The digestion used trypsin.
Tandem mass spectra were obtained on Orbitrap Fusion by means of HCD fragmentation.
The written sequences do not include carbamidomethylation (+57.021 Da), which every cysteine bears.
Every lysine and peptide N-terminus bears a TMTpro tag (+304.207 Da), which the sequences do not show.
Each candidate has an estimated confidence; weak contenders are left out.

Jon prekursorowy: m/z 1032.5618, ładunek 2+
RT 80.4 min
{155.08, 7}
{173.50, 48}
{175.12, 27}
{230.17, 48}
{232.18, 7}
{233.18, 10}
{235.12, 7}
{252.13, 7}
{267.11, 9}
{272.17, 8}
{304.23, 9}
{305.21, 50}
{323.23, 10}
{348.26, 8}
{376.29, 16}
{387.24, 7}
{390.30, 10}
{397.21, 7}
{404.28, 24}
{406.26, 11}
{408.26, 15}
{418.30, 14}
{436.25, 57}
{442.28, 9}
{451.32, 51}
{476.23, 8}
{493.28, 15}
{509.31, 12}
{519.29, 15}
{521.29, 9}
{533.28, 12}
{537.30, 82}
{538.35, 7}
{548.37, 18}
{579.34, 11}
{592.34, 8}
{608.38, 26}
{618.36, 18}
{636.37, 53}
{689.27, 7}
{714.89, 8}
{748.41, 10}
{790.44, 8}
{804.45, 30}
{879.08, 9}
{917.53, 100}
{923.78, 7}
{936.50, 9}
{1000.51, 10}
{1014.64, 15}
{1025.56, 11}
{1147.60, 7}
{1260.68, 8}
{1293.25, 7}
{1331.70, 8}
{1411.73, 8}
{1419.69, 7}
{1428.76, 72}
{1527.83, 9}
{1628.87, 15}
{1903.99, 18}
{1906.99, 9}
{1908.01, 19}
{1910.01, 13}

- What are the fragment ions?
  175.12 [y1 +R] | 272.17 [y2 +P] | 442.28 [y4 +GL] | 579.34 [y5 +H] | 804.45 [y7 +PQ] | 917.53 [y8 +L] | 1331.70 [y12] | 1428.76 [y13 +P] | 714.89 [y13++] | 1527.83 [y14 +V] | 1628.87 [y15 +T] | 436.25 [b1 +M] | 537.30 [b2 +T] | 636.37 [b3 +V] | 790.44 [b5 +PG] | 1147.60 [b8 +LED] | 1260.68 [b9 +L] | 1411.73 [y13-NH3] | 519.29 [b2-H2O] | 618.36 [b3-H2O] | 936.50 [b15-H2O++] | 408.26 [a1] | 509.31 [a2] | 608.38 [a3] | 155.08 [int(PG)] | 397.21 [int(PGLE)] | 533.28 [int(PQHGL)] | 305.21 [whole tag]

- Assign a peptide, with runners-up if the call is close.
  MTVPGLEDLPQHGLPR
Certainty: firm

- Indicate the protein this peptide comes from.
  Fatty acid synthase (Fasn, P12785), residues 1160 to 1175.

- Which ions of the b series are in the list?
  b1, b2, b3, b5, b8 and b9.

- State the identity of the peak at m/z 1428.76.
  mz=1428.76; ion=y13; description=the last 13 residues (PGLEDLPQHGLPR), charge 1+